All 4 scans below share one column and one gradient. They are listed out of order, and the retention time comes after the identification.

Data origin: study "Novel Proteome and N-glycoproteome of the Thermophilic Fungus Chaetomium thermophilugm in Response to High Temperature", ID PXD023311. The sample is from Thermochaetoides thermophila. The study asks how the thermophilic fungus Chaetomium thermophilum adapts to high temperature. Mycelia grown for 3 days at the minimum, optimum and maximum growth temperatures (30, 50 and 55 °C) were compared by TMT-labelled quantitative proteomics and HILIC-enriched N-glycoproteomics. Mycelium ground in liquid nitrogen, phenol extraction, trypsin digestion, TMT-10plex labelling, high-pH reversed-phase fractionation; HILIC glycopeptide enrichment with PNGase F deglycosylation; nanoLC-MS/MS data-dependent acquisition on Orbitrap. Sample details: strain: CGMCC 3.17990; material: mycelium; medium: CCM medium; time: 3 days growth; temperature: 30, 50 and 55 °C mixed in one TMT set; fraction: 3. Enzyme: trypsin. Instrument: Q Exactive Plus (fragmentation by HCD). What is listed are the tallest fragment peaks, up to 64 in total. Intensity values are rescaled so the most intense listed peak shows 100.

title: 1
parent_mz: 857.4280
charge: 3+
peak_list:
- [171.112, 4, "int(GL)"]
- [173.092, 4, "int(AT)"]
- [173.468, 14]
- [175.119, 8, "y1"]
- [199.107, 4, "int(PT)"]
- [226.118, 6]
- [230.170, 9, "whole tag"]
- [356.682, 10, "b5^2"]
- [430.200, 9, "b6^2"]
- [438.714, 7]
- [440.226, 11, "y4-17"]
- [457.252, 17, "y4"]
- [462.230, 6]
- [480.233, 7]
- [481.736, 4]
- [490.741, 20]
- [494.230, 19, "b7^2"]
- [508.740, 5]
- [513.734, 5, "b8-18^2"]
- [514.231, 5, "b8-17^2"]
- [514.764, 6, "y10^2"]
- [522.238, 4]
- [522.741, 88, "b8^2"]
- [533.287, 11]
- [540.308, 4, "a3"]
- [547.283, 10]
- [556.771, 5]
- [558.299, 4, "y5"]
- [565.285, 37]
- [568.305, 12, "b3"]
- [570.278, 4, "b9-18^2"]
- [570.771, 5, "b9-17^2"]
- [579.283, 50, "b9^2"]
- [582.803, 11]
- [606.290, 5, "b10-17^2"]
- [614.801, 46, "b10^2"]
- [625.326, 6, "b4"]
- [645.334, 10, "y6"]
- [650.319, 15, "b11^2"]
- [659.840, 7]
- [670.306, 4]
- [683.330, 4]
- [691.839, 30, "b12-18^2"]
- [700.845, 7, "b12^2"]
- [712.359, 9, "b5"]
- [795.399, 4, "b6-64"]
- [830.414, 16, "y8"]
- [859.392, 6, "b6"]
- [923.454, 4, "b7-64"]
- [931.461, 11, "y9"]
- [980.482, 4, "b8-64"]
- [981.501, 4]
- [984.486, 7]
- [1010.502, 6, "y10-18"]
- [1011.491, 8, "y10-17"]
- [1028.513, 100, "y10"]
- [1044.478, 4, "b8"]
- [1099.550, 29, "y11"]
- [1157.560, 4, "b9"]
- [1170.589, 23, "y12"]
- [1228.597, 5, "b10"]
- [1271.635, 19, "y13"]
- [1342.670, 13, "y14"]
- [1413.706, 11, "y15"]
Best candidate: [TMT6plex]-NSHGSM[Oxidation]QGLAATAAPTGQSTPGQR [0.99]
RT (min): 13.3

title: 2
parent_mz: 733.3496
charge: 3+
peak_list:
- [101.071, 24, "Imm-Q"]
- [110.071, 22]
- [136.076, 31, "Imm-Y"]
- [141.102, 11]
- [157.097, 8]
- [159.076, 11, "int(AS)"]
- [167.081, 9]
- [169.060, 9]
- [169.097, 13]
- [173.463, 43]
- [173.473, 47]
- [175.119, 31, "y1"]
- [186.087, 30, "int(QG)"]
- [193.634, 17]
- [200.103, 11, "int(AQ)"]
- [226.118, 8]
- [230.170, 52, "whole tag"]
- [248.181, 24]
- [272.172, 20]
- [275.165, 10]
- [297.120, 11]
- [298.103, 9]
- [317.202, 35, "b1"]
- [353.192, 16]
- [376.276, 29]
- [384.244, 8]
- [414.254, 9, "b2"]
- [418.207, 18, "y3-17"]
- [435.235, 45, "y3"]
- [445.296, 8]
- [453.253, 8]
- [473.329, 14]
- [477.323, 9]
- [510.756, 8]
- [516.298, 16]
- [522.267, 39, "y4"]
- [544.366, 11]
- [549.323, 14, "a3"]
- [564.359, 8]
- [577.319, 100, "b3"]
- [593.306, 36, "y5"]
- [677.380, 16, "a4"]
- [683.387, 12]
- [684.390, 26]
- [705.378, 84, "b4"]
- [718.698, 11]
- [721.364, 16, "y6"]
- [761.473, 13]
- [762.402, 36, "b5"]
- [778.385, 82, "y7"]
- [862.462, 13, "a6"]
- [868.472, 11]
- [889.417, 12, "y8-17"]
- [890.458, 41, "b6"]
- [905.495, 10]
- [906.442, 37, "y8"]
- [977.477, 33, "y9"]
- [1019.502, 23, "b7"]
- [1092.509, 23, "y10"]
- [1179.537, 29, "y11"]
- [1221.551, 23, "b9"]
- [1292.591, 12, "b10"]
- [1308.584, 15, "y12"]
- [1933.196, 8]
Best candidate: [TMT6plex]-SPYQGQESDAQGQASPYR [0.99]
RT (min): 17.2

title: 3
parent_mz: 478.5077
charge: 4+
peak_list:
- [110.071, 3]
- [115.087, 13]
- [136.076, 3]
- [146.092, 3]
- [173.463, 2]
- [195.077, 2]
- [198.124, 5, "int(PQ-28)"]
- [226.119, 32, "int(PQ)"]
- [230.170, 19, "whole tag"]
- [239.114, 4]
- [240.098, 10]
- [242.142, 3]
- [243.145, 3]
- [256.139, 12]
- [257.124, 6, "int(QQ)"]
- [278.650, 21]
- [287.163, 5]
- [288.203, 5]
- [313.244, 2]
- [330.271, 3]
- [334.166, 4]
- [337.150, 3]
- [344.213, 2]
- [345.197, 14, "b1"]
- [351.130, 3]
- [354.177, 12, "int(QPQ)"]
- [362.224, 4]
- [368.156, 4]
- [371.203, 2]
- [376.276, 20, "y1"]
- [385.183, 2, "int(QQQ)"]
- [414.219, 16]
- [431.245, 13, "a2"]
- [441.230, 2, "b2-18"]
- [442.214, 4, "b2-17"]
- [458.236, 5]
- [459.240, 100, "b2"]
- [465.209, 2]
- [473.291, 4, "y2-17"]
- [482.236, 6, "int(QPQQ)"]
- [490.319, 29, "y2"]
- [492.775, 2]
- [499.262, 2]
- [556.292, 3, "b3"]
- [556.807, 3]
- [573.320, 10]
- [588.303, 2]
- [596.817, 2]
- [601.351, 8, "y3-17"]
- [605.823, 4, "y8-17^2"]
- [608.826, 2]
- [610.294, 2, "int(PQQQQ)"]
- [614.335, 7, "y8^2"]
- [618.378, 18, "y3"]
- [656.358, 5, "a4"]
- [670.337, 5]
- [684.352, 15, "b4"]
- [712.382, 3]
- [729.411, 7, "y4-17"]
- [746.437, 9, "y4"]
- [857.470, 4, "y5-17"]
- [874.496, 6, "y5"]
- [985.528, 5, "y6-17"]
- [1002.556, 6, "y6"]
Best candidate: [TMT6plex]-DNPQPQQQQQNK[TMT6plex] [0.99]
RT (min): 11.6

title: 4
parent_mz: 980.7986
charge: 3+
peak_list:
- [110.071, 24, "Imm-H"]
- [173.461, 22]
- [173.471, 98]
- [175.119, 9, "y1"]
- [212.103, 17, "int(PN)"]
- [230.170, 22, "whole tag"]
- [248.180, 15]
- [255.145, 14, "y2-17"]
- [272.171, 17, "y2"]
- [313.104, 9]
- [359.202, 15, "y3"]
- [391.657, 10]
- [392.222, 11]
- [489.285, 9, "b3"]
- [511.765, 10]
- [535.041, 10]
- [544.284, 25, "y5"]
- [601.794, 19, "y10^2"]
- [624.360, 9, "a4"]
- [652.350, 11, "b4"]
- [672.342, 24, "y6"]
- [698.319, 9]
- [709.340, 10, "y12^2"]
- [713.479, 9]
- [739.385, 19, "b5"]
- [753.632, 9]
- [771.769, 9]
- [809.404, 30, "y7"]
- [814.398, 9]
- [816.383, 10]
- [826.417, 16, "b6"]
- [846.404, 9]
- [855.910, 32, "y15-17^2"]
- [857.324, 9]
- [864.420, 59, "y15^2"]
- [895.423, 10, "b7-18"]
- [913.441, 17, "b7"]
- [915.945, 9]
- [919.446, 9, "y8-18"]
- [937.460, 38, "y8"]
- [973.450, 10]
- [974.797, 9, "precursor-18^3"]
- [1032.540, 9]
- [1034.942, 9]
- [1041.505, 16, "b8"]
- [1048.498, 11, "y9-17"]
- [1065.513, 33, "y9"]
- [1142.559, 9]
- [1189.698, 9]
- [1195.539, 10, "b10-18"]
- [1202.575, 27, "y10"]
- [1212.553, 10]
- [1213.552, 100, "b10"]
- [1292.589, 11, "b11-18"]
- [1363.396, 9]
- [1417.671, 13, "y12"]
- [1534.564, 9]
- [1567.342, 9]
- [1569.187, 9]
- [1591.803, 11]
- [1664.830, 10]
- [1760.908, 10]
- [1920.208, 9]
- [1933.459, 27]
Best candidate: [TMT6plex]-TGTYSSSQGDPNVSQHQQHQGQSPR [0.99]
RT (min): 10.5